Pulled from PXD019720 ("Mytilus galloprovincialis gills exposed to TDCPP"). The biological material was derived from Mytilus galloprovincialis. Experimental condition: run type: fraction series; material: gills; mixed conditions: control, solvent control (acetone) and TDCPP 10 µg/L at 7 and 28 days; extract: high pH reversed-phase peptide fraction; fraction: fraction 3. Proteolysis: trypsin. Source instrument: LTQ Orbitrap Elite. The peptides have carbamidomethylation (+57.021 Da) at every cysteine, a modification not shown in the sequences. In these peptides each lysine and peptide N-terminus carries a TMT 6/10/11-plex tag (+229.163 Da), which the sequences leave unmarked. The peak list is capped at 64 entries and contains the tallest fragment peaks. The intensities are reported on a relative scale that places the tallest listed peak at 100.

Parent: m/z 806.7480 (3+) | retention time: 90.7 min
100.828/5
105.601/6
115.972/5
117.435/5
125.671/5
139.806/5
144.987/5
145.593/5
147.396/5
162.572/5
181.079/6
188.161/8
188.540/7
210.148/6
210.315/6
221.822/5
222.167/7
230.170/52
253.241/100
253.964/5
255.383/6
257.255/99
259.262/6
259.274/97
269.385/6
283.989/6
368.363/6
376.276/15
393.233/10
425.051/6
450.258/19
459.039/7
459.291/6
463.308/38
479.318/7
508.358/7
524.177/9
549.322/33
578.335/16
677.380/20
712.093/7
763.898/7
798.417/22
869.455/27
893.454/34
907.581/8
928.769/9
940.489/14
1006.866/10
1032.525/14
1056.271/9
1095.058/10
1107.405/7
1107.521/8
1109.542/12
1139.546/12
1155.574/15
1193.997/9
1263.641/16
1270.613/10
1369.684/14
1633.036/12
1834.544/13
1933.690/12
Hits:
1. YGVQTDRVDQSAAGYDSK	99%
Calculated monoisotopic mass: 2417.2229 Da | Error: -0.3 ppm | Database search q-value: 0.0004 | Source protein: Cortactin (MGAL_10B060792, A0A8B6BP95) | Protein's organism: Mytilus galloprovincialis | Neutral mass: 2417.222 Da
Assignments:
- whole tag, 230.170
- y2, 463.308
- b6, 893.454
- b3, 549.322
- y6, 869.455
- y5, 798.417
- b4, 677.380
- b2, 450.258
- y3, 578.335
- b9, 1263.641
- y9, 1155.574
- y1, 376.276
- b7-NH3, 1032.525
- y7, 940.489
- y11, 1369.684
- y10, 1270.613
- b1, 393.233